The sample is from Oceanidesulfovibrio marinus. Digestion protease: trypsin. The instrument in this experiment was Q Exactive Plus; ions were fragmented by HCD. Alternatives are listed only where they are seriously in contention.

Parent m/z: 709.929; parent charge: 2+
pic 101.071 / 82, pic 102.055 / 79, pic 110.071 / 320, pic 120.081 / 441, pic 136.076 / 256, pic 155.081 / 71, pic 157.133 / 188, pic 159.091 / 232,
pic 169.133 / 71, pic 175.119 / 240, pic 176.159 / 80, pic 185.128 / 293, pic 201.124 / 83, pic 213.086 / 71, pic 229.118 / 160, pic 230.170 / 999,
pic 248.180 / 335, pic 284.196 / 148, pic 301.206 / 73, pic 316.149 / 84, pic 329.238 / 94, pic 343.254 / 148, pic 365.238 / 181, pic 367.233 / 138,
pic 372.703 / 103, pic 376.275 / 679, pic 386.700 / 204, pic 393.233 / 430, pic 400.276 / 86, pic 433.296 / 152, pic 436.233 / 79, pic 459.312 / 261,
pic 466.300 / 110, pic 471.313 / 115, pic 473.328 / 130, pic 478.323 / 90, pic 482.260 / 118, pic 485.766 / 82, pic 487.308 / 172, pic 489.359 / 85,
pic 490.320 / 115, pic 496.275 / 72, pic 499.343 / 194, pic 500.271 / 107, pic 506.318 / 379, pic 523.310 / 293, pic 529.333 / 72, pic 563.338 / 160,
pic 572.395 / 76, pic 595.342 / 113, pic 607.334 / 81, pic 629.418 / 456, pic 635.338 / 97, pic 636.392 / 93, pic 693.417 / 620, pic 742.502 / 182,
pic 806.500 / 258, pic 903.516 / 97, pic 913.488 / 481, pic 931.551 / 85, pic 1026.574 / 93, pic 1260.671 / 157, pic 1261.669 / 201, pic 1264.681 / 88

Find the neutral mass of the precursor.
Neutral mass = 2 × (m/z − 1.00728) = 1417.843 Da.

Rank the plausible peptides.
{"AIVESLLGIM(+15.99)K(+229.16)": "confident, 99%"}

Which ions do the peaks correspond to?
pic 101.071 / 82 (unassigned), pic 102.055 / 79 (immonium E), pic 110.071 / 320 (unassigned), pic 120.081 / 441 (unassigned), pic 136.076 / 256 (unassigned), pic 155.081 / 71 (unassigned), pic 157.133 / 188 (a2), pic 159.091 / 232 (unassigned),
pic 169.133 / 71 (unassigned), pic 175.119 / 240 (unassigned), pic 176.159 / 80 (unassigned), pic 185.128 / 293 (b2), pic 201.124 / 83 (unassigned), pic 213.086 / 71 (unassigned), pic 229.118 / 160 (unassigned), pic 230.170 / 999 (intact tag),
pic 248.180 / 335 (unassigned), pic 284.196 / 148 (b3), pic 301.206 / 73 (unassigned), pic 316.149 / 84 (internal VES), pic 329.238 / 94 (unassigned), pic 343.254 / 148 (unassigned), pic 365.238 / 181 (unassigned), pic 367.233 / 138 (unassigned),
pic 372.703 / 103 (unassigned), pic 376.275 / 679 (y1), pic 386.700 / 204 (unassigned), pic 393.233 / 430 (unassigned), pic 400.276 / 86 (unassigned), pic 433.296 / 152 (unassigned), pic 436.233 / 79 (unassigned), pic 459.312 / 261 (y2-64),
pic 466.300 / 110 (unassigned), pic 471.313 / 115 (unassigned), pic 473.328 / 130 (unassigned), pic 478.323 / 90 (unassigned), pic 482.260 / 118 (b5-18), pic 485.766 / 82 (unassigned), pic 487.308 / 172 (unassigned), pic 489.359 / 85 (unassigned),
pic 490.320 / 115 (unassigned), pic 496.275 / 72 (unassigned), pic 499.343 / 194 (unassigned), pic 500.271 / 107 (b5), pic 506.318 / 379 (unassigned), pic 523.310 / 293 (y2), pic 529.333 / 72 (unassigned), pic 563.338 / 160 (unassigned),
pic 572.395 / 76 (y3-64), pic 595.342 / 113 (b6-18), pic 607.334 / 81 (unassigned), pic 629.418 / 456 (y4-64), pic 635.338 / 97 (unassigned), pic 636.392 / 93 (y3), pic 693.417 / 620 (y4), pic 742.502 / 182 (y5-64),
pic 806.500 / 258 (y5), pic 903.516 / 97 (unassigned), pic 913.488 / 481 (unassigned), pic 931.551 / 85 (unassigned), pic 1026.574 / 93 (unassigned), pic 1260.671 / 157 (unassigned), pic 1261.669 / 201 (unassigned), pic 1264.681 / 88 (unassigned)

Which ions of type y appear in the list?
y1, y2, y3, y4 and y5.